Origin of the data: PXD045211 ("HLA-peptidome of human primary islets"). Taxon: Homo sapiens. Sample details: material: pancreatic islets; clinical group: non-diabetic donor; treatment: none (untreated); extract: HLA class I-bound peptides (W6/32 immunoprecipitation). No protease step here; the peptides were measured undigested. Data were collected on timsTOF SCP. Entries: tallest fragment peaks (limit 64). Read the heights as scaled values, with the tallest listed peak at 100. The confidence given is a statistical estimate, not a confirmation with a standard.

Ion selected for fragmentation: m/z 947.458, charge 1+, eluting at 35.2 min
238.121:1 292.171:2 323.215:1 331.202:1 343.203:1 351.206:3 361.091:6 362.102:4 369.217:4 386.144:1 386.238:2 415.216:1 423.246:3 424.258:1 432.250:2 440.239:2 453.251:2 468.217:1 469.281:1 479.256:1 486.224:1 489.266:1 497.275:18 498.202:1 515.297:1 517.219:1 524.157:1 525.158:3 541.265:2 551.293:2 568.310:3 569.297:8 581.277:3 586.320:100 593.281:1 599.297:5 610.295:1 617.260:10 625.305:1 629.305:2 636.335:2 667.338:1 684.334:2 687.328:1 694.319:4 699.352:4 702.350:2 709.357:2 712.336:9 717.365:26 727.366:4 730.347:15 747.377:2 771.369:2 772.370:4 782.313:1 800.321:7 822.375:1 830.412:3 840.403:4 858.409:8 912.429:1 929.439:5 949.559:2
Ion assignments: 331.202: y3+ +LQA, 432.250: y4+ +T, 489.266: y5+ +G, 586.320: y6+ +P, 717.365: y7+ +M, 617.260: b6+, 730.347: b7+ +L, 858.409: b8+ +Q, 415.216: y4-NH3+, 568.310: y6-H2O+, 569.297: y6-NH3+, 699.352: y7-H2O+, 498.202: b5-H2O+, 712.336: b7-H2O+, 840.403: b8-H2O+, 702.350: a7+, 830.412: a8+, 929.439: prec-H2O+, 343.203: int(TLQ), 369.217: int(PGTL), 497.275: int(PGTLQ)
Top candidate: TEMPGTLQA
Probability correct: 99%
Modified residues: none | Formula: C39H66N10O15S | Theoretical neutral mass: 946.4430 Da | Bond coverage: 7 of 8 | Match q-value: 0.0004 | Precursor neutral mass: 946.451 Da